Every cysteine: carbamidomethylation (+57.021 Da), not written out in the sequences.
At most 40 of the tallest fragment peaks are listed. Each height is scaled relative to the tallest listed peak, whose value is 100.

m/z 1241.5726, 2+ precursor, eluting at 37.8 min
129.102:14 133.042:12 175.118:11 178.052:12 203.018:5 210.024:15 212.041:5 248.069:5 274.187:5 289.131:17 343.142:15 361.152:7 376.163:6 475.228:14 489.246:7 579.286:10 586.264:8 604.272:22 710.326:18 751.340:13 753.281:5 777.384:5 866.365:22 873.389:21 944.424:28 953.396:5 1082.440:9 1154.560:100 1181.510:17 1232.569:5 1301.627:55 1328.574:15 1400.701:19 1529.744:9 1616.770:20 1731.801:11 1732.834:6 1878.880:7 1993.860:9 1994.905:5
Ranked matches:
  LSCKDFDSEVFPIAYMSW[Dioxidation]VR | 0.90
Modifications: dioxidation on W18; Protein: Immunoglobulin heavy variable V15-2 (Ighv15-2, A0A0A6YX72); Protein positions: 39-58; Organism: Mus musculus; Neutral mass: 2481.131 Da; Stretches of unproven order: L1-C3, P12-I13, S17-W18
Annotation:
immonium C(cam)	133.04
y1	175.12
internal SC	248.07
y2	274.19
internal CK	289.13
b3-H2O	343.14
b3	361.15
internal SCK	376.16
y3-NH3	475.23
b4	489.25
y4	579.29
b5-H2O	586.26
b5	604.27
y5	710.33
b6	751.34
b7	866.37
y6	873.39
y7	944.42
b8	953.40
b9	1082.44
y9	1154.56
b10	1181.51
precursor-H2O²⁺	1232.57
y10	1301.63
b11	1328.57
y11	1400.70
y12	1529.74
y13	1616.77
y14	1731.80
y15	1878.88

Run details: Sample organism: Mus musculus. Conditions of this sample: strain: C57BL/6; material: testis lysate; treatment: anti-TSSK2 immunoprecipitation; extract: co-immunoprecipitation on Protein G beads. Peptides were generated by digestion with trypsin. Note that the data were acquired on Q Exactive HF with HCD fragmentation.